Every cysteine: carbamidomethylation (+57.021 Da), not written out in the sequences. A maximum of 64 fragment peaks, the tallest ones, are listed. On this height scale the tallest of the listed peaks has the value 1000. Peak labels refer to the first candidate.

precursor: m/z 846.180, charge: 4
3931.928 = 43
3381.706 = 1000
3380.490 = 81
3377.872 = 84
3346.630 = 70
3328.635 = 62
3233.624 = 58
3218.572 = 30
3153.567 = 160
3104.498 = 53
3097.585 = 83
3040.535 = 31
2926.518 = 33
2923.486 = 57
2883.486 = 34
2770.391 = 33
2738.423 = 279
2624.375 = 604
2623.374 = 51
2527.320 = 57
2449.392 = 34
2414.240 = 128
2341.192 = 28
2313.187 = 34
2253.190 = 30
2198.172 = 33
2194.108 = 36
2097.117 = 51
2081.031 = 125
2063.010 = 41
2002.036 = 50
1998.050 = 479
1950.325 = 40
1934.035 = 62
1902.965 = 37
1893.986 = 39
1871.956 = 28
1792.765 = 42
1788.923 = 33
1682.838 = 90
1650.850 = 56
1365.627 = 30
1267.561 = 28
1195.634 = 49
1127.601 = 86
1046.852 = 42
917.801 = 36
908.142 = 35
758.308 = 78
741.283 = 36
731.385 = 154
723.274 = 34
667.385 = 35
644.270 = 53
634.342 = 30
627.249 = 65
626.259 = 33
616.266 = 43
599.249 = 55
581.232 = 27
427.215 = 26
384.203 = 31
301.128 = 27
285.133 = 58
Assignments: 301.13 internal NW, 427.22 internal PLTD, 626.26 b5-H2O, 644.27 b5, 667.39 y6-CH4SO, 731.39 y6, 741.28 b6-NH3, 758.31 b6, 1127.60 y9, 1267.56 b11-H2O, 1650.85 y13, 1998.05 y16, 2097.12 y17, 2198.17 y18, 2313.19 y19, 2414.24 y20, 2527.32 y21, 2624.38 y22, 2738.42 y23, 3153.57 y26
Proposed sequence: EVDNWNPLTDTVPIHSWIHPWLPLM(ox)QAR, probable
PTMs: oxidation on M25
Theoretical neutral mass: 3380.6765 Da
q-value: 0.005
Organism: Mus musculus

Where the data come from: Sample organism: Mus musculus. Recorded for this sample: treatment: proximity-dependent biotinylation of Lima1 interactors; extract: anti-biotin antibody enrichment of biotinylated peptides. Proteolytic enzyme: trypsin. The instrument used was timsTOF Pro. Note that fragments of known charge are reported as if singly charged.